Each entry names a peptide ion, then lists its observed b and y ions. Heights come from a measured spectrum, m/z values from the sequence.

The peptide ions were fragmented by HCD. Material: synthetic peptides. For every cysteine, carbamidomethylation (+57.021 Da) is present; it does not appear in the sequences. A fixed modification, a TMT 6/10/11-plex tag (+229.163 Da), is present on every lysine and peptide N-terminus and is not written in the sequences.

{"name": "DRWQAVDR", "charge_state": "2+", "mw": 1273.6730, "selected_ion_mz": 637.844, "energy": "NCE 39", "data": {"175.119": [100, "y1+"], "290.146": [4, "y2+"], "345.197": [13, "b1+"], "389.214": [1, "y3+"], "408.222": [2, "b4++"], "443.740": [4, "b5++"], "460.251": [3, "y4+"], "465.749": [31, "y7++"], "493.274": [4, "b6++"], "501.298": [7, "b2+"], "550.788": [36, "b7++"], "588.310": [3, "y5+"], "687.378": [2, "b3+"], "774.389": [10, "y6+"], "815.436": [1, "b4+"], "886.473": [2, "b5+"], "930.490": [1, "y7+"], "985.542": [3, "b6+"], "1100.569": [31, "b7+"]}}

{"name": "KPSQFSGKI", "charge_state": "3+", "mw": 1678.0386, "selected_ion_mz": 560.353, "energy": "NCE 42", "data": {"132.102": [3, "y1+"], "294.218": [78, "b1++"], "342.744": [9, "b2++"], "386.260": [42, "b3++"], "450.289": [80, "b4++"], "489.360": [22, "y2+"], "523.824": [33, "b5++"], "546.381": [62, "y3+"], "567.340": [18, "b6++"], "587.428": [99, "b1+"], "595.850": [12, "b7++"], "633.413": [100, "y4+"], "771.513": [6, "b3+"], "780.482": [57, "y5+"], "899.571": [12, "b4+"], "908.540": [15, "y6+"], "995.572": [15, "y7+"], "1046.640": [6, "b5+"], "1092.625": [97, "y8+"], "1133.672": [4, "b6+"], "1190.693": [4, "b7+"]}}

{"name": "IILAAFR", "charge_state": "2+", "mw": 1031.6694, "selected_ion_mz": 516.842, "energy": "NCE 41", "data": {"175.119": [91, "y1+"], "322.187": [10, "y2+"], "343.254": [62, "b1+"], "393.224": [9, "y3+"], "456.338": [66, "b2+"], "464.262": [16, "y4+"], "569.422": [79, "b3+"], "577.346": [23, "y5+"], "640.460": [100, "b4+"], "690.430": [49, "y6+"], "711.497": [46, "b5+"]}}

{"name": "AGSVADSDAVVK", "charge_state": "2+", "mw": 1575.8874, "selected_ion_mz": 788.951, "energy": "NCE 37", "data": {"301.207": [39, "b1+"], "358.229": [20, "b2+"], "376.276": [100, "y1+"], "445.261": [52, "b3+"], "475.344": [62, "y2+"], "544.329": [40, "b4+"], "574.413": [20, "y3+"], "615.366": [24, "b5+"], "645.450": [63, "y4+"], "730.393": [74, "b6+"], "760.477": [8, "y5+"], "817.425": [8, "b7+"], "847.509": [34, "y6+"], "932.452": [64, "b8+"], "962.536": [12, "y7+"], "1003.489": [37, "b9+"], "1033.573": [16, "y8+"], "1102.558": [31, "b10+"], "1132.641": [4, "y9+"], "1201.626": [16, "b11+"], "1276.695": [8, "y11+"]}}

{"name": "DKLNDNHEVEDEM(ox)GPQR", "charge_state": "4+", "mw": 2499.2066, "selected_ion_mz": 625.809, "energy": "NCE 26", "data": {"175.119": [3, "y1+"], "400.230": [3, "y3+"], "424.682": [1, "y7++"], "432.575": [19, "b7+++"], "457.252": [9, "y4+"], "475.589": [100, "b8+++"], "508.612": [41, "b9+++"], "522.808": [41, "b5++"], "551.626": [30, "b10+++"], "579.830": [16, "b6++"], "589.969": [24, "b11+++"], "603.259": [2, "y10++"], "604.287": [7, "y5+"], "632.983": [18, "b12+++"], "648.359": [19, "b7++"], "671.788": [2, "y11++"], "681.995": [8, "b13+++"], "701.002": [4, "b14+++"], "712.880": [5, "b8++"], "728.810": [15, "y12++"], "733.330": [8, "y6+"], "762.415": [2, "b9++"], "826.936": [2, "b10++"], "848.357": [10, "y7+"], "884.449": [2, "b11++"], "977.399": [16, "y8+"], "1076.468": [16, "y9+"], "1205.510": [4, "y10+"]}}

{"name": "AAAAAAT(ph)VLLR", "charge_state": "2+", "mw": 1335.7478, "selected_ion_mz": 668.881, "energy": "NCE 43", "data": {"175.119": [100, "y1+"], "288.203": [12, "y2+"], "301.207": [51, "b1+"], "372.244": [38, "b2+"], "401.287": [11, "y3+"], "443.282": [45, "b3+"], "500.355": [17, "y4+"], "514.319": [58, "b4+"], "585.356": [61, "b5+"], "656.393": [23, "b6+"]}}

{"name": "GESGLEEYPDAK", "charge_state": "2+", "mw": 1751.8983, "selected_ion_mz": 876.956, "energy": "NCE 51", "data": {"287.192": [51, "b1+"], "376.276": [23, "y1+"], "416.234": [74, "b2+"], "447.313": [44, "y2+"], "503.266": [55, "b3+"], "560.288": [100, "b4+"], "562.340": [5, "y3+"], "659.393": [8, "y4+"], "673.372": [38, "b5+"], "802.414": [29, "b6+"], "931.457": [6, "b7+"]}}

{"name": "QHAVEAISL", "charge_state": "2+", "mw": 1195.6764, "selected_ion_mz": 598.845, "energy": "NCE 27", "data": {"219.134": [8, "y2+"], "332.218": [1, "y3+"], "333.200": [5, "b4++"], "397.722": [20, "b5++"], "433.240": [100, "b6++"], "489.782": [15, "b7++"], "495.288": [1, "b2+"], "533.298": [15, "b8++"], "566.325": [3, "b3+"], "665.393": [4, "b4+"], "794.436": [3, "b5+"], "865.473": [8, "b6+"], "978.557": [4, "b7+"]}}

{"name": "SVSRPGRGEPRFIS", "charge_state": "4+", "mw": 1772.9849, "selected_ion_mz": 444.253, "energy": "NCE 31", "data": {"106.050": [19, "y1+"], "317.202": [8, "b1+"], "323.865": [16, "b7+++"], "330.206": [40, "b4++"], "342.872": [5, "b8+++"], "366.202": [5, "y3+"], "372.537": [13, "y10+++"], "385.886": [100, "b9+++"], "416.271": [21, "b2+"], "418.237": [41, "b10+++"], "470.271": [5, "b11+++"], "486.604": [3, "y13+++"], "503.303": [10, "b3+"], "509.775": [3, "y9++"], "519.293": [6, "b12+++"], "558.301": [89, "y10++"], "619.356": [41, "y5+"], "805.420": [5, "y7+"]}}

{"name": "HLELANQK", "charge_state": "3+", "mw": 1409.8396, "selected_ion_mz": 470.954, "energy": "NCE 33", "data": {"184.118": [2, "b1++"], "240.660": [10, "b2++"], "252.671": [3, "y2++"], "305.182": [99, "b3++"], "309.692": [4, "y3++"], "361.724": [68, "b4++"], "367.229": [49, "b1+"], "376.276": [83, "y1+"], "397.242": [13, "b5++"], "454.264": [7, "b6++"], "480.313": [26, "b2+"], "504.334": [42, "y2+"], "609.356": [100, "b3+"], "618.377": [47, "y3+"], "689.414": [20, "y4+"], "722.440": [26, "b4+"], "793.477": [14, "b5+"], "802.498": [3, "y5+"], "907.520": [5, "b6+"]}}